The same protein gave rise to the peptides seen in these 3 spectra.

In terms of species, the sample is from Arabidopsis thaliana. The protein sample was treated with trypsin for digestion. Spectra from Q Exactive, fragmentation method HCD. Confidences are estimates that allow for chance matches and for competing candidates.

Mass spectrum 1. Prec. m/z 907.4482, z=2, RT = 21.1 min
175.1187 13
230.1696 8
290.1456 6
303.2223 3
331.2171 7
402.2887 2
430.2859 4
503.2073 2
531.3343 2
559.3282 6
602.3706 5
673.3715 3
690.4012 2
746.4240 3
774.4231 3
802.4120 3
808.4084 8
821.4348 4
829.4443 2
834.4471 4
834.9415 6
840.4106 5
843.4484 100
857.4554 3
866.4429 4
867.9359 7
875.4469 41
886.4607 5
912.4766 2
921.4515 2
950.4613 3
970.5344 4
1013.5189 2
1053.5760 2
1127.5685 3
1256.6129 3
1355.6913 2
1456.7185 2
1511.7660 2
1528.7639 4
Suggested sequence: [TMT6plex]-TVENTM[Oxidation]LM[Oxidation]LTEDR - 0.99
Ion assignments:
y1	175.1187
y2	290.1456
b1	331.2171
b2	430.2859
b3	559.3282
b4	673.3715
b5	774.4231
b6	921.4515
y4-17	503.2073
y7-64	829.4443
b6-64	857.4554
b7-64	970.5344
a1	303.2223
a2	402.2887
a3	531.3343
a5	746.4240
p-64^2	875.4469
whole tag	230.1696

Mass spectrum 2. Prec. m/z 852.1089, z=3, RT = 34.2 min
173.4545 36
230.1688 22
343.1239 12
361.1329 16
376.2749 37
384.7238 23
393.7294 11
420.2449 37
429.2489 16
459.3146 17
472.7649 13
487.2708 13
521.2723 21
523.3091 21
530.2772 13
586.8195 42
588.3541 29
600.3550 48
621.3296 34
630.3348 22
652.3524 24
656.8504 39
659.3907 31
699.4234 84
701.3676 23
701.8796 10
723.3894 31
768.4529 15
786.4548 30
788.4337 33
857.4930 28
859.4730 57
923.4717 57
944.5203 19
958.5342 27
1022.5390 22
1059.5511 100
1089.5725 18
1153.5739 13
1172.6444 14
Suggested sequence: [TMT6plex]-EGAIVSASDISAAMVAEAEM[Oxidation]K[TMT6plex] - 0.99
Ion assignments:
y1	376.2749
y2	523.3091
y3	652.3524
y4	723.3894
y6	923.4717
y7	1022.5390
y8	1153.5739
b3	487.2708
b4	600.3550
b5	699.4234
b6	786.4548
b7	857.4930
b8	944.5203
b9	1059.5511
b10	1172.6444
y2-64	459.3146
y3-64	588.3541
y4-64	659.3907
y5-64	788.4337
y6-64	859.4730
y7-64	958.5342
y8-64	1089.5725
int. SASD	361.1329
whole tag	230.1688

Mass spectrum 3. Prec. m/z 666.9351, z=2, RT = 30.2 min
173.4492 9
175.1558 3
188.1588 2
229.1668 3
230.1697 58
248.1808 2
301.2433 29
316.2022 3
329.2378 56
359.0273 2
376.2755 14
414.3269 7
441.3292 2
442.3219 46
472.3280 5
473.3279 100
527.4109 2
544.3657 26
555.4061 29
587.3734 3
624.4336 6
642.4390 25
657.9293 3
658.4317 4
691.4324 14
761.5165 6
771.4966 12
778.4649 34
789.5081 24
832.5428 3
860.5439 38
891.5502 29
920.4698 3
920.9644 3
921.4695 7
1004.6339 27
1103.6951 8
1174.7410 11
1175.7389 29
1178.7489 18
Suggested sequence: [TMT6plex]-VILSFAPK[TMT6plex] - 0.99
Ion assignments:
y1	376.2755
y2	473.3279
y3	544.3657
y4	691.4324
y5	778.4649
y6	891.5502
y7	1004.6339
b1	329.2378
b2	442.3219
b3	555.4061
b4	642.4390
b5	789.5081
b6	860.5439
b4-18	624.4336
b5-18	771.4966
a1	301.2433
a2	414.3269
a3	527.4109
a5	761.5165
a6	832.5428
p-18^2	657.9293
whole tag	230.1697
p-18^2 isotope	658.4317

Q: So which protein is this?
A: Magnesium protoporphyrin IX methyltransferase, chloroplastic (CHLM, Q9SW18).

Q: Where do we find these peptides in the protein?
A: TVENTMLMLTEDR (129-141), EGAIVSASDISAAMVAEAEMK (165-185), VILSFAPK (242-249).

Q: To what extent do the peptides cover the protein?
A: 42 of 312 amino acid residues (13%).